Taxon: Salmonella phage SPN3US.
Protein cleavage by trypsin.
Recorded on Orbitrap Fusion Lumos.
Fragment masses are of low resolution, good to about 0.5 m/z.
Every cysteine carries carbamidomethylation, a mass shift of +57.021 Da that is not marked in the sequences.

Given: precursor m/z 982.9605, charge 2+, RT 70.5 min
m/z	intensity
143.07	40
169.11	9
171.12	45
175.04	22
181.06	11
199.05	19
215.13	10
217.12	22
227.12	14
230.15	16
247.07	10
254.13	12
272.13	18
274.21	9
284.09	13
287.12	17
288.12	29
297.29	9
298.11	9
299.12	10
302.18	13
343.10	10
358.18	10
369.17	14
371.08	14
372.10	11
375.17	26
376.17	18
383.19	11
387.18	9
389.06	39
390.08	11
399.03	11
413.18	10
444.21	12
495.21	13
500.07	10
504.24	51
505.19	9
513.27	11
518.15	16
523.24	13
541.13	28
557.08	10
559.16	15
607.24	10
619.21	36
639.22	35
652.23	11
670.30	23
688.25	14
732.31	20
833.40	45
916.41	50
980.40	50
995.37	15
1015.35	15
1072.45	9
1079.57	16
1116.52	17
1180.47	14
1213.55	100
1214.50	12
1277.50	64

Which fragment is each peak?
175.04: y1 +R
288.12: y2 +L
375.17: y3 +S
504.24: y4 +E
619.21: y5 +D
732.31: y6 +L
833.40: y7 +T
980.40: y8 +M[Oxidation]
1079.57: y9 +V
1180.47: y10 +T
1277.50: y11 +P
639.22: y11 2+
171.12: b2 +GL
272.13: b3 +T
387.18: b4 +D
444.21: b5 +G
559.16: b6 +D
688.25: b7 +E
358.18: y3-NH3
254.13: b3-H2O
369.17: b4-H2O
541.13: b6-H2O
670.30: b7-H2O
143.07: a2
505.19: y4 13C

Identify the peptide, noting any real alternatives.
GLTDGDEPTVM[Oxidation]TLDESLR [99%]

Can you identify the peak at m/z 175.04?
The peak at m/z 175.04 belongs to y1, i.e. the last residue (R), charge 1+.